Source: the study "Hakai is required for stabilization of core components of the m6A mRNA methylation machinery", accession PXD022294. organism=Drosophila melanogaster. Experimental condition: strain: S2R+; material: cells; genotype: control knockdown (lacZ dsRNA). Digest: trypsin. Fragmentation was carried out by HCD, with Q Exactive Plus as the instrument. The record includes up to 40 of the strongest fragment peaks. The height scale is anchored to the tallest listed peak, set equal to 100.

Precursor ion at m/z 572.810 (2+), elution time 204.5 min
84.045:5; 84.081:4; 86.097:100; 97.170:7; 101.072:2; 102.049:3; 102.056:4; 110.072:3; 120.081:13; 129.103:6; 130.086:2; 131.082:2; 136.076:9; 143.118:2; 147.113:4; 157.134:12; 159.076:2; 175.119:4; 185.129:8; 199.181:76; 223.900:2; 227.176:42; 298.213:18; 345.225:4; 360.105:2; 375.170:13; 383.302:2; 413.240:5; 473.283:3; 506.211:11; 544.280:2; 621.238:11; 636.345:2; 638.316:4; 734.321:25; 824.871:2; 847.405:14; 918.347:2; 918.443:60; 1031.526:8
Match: LLAILDMC(nem)K
Match confidence: 0.99
Close rivals: none close
Monoisotopic mass: 1143.6032 Da | Bonds covered: 8 of 8 | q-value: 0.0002 | Protein: GH01576p (msk, Q86NK4) | Location: 714-722 | Order not fixed by the main ion series: none
Assignments:
L/I immonium	86.097
a2	199.181
y7	918.443
b2	227.176
y5	734.321
b3	298.213
y6	847.405
y2	375.170
int. LA-28	157.134
y3	506.211
y4	621.238
y8	1031.526
int. LA	185.129
y1-18	129.103
int. AILD	413.240
y1	147.113
K-17 immonium	84.081
int. MC(nem)	360.105
y1-17	130.086